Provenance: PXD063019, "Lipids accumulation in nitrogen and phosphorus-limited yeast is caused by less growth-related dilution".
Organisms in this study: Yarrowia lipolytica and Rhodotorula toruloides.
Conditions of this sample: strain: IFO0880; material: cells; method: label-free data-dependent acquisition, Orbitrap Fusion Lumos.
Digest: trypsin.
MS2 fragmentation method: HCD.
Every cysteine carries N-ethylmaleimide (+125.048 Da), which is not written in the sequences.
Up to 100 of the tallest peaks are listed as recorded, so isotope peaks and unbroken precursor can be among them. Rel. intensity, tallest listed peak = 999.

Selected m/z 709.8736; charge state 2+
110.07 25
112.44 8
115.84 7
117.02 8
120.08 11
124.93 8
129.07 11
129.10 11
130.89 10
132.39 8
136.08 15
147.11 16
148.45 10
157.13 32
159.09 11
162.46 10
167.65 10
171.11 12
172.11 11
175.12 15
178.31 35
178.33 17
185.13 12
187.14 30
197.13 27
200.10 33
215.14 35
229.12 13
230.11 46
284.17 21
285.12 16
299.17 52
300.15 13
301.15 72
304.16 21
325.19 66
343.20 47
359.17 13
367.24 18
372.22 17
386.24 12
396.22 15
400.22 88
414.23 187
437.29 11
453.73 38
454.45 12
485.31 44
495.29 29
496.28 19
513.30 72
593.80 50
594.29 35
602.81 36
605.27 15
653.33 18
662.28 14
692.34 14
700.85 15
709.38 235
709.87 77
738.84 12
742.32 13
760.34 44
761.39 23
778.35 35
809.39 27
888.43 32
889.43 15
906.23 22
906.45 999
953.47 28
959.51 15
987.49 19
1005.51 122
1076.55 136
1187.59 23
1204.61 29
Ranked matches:
1. ITQAVPFNYTHK - 99%
Mods: none | Precursor mass error: -1.9 ppm | Intensity explained: 75% | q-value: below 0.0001 | Neutral mass: 1417.733 Da | Peptide ends: one end was not made by the enzyme
Peaks accounted for: 110.07 [imm. H], 120.08 [imm. F], 129.10 [y1-H2O], 136.08 [imm. Y], 147.11 [y1], 171.11 [internal-AV], 172.11 [internal-QA-CO], 187.14 [a2], 197.13 [b2-H2O], 200.10 [internal-QA], 215.14 [b2], 230.11 [internal-TQ], 284.17 [y2], 299.17 [internal-QAV], 301.15 [internal-TQA], 325.19 [b3-H2O], 343.20 [b3], 386.24 [a4], 396.22 [b4-H2O], 400.22 [internal-TQAV], 414.23 [b4], 453.73 [y7++], 485.31 [a5], 495.29 [b5-H2O], 496.28 [b5-NH3], 513.30 [b5], 593.80 [y10-H2O++], 594.29 [y10-NH3++], 602.81 [y10++], 653.33 [y11++], 760.34 [internal-PFNYTH], 809.39 [y6], 888.43 [y7-H2O], 889.43 [y7-NH3], 906.45 [y7], 987.49 [y8-H2O], 1005.51 [y8], 1076.55 [y9], 1187.59 [y10-NH3], 1204.61 [y10]